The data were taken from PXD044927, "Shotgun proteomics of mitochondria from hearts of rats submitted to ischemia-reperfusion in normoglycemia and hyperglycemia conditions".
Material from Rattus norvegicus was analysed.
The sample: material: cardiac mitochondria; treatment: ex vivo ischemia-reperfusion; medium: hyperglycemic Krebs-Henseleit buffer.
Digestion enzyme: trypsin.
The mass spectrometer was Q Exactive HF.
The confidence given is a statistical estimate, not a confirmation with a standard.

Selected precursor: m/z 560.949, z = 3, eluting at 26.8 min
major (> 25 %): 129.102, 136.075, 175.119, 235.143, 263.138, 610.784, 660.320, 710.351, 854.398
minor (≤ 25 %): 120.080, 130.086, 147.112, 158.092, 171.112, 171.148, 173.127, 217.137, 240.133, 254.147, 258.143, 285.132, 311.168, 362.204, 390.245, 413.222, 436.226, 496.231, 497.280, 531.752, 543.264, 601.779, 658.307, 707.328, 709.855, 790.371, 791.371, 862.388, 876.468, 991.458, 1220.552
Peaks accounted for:
m/z 175.119: y1
m/z 390.245: y3
m/z 707.328: y6
m/z 854.398: y7
m/z 991.458: y8
m/z 496.231: y8++
m/z 531.752: y9++
m/z 1220.552: y11
m/z 610.784: y11++
m/z 660.320: y12++
m/z 709.855: y13++
m/z 263.138: b2
m/z 362.204: b3
m/z 158.092: y1-NH3
m/z 601.779: y11-H2O++
m/z 235.143: a2
m/z 240.133: int VGT-H2O
m/z 258.143: int VGT
m/z 285.132: int HF
m/z 120.080: imm. F
m/z 136.075: imm. Y
m/z 710.351: y13++ isotope
Top candidate: VYVVGTAHFSDDSKR [0.99]
PTMs: none
Elemental formula: C74H113N21O24
Calculated monoisotopic mass: 1679.8267 Da
Explained intensity: 67%
Source protein: TraB domain containing (Trabd, A0ABK0M1Y9)
Protein positions: 106-120
Species: Rattus norvegicus
Observed mass: 1679.825 Da